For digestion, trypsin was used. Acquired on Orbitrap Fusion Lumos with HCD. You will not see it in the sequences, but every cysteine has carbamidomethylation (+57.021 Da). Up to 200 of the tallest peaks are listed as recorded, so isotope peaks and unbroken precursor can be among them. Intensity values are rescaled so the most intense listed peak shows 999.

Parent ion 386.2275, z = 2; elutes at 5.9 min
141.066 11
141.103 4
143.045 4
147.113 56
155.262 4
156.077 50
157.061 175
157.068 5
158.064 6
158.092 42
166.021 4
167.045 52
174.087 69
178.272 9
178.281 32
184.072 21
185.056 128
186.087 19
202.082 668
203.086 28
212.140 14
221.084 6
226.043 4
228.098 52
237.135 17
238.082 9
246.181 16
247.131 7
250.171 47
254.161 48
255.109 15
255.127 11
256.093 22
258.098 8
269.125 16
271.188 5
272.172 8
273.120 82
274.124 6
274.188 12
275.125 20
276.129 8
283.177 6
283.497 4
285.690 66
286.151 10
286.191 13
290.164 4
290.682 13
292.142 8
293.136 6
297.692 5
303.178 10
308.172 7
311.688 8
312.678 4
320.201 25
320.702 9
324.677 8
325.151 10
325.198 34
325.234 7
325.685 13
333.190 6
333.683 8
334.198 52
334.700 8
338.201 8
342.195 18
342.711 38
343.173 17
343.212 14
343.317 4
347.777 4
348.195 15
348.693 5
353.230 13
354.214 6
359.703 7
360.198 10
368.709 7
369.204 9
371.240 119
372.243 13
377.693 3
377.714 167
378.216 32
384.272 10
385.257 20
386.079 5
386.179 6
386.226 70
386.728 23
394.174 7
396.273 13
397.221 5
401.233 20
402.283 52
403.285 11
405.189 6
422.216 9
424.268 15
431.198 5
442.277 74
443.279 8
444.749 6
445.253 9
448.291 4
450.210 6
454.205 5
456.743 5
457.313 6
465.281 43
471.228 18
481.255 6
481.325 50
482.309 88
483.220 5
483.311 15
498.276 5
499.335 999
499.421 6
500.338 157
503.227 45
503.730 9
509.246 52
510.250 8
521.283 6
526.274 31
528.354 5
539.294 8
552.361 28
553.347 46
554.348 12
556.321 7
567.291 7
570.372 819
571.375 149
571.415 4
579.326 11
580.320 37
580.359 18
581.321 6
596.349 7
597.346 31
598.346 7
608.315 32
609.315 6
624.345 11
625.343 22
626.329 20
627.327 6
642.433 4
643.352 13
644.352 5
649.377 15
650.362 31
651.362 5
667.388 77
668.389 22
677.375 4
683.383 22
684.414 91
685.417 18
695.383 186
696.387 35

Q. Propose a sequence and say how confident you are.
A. SNAPRVK [0.99]

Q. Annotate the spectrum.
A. 147.113: y(1) +K, 246.181: y(2) +V, 402.283: y(3) +R, 499.335: y(4) +P, 250.171: y(4)²⁺, 570.372: y(5) +A, 285.690: y(5)²⁺, 684.414: y(6) +N, 342.711: y(6)²⁺, 202.082: b(2) +SN, 273.120: b(3) +A, 526.274: b(5) +PR, 625.343: b(6) +V, 384.272: y(3)-H2O, 481.325: y(4)-H2O, 482.309: y(4)-NH3, 553.347: y(5)-NH3, 667.388: y(6)-NH3, 334.198: y(6)-NH3²⁺, 184.072: b(2)-H2O, 185.056: b(2)-NH3, 255.109: b(3)-H2O, 256.093: b(3)-NH3, 509.246: b(5)-NH3, 255.127: b(5)-NH3²⁺, 608.315: b(6)-NH3, 174.087: a(2), 498.276: a(5), 597.346: a(6), 377.714: precursor-NH3²⁺, 386.226: precursor²⁺, 158.092: NA-CO internal, 186.087: NA internal, 254.161: PR internal, 325.198: APR internal, 353.230: PRV internal, 424.268: APRV internal, 203.086: b(2) isotope, 274.124: b(3) isotope, 286.191: y(5)²⁺ isotope, 334.700: y(6)-NH3²⁺ isotope, 343.212: y(6)²⁺ isotope, 378.216: precursor-NH3²⁺ isotope, 386.728: precursor²⁺ isotope, 403.285: y(3) isotope, 483.311: y(4)-NH3 isotope, 500.338: y(4) isotope, 510.250: b(5)-NH3 isotope, 554.348: y(5)-NH3 isotope, 571.375: y(5) isotope, 598.346: a(6) isotope, 609.315: b(6)-NH3 isotope, 668.389: y(6)-NH3 isotope, 685.417: y(6) isotope

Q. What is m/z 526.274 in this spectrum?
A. The annotation at m/z 526.274 is b(5), which stands for the first 5 residues (SNAPR), charge 1+.

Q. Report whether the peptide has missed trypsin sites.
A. Missed cleavage count: 1; located after R5.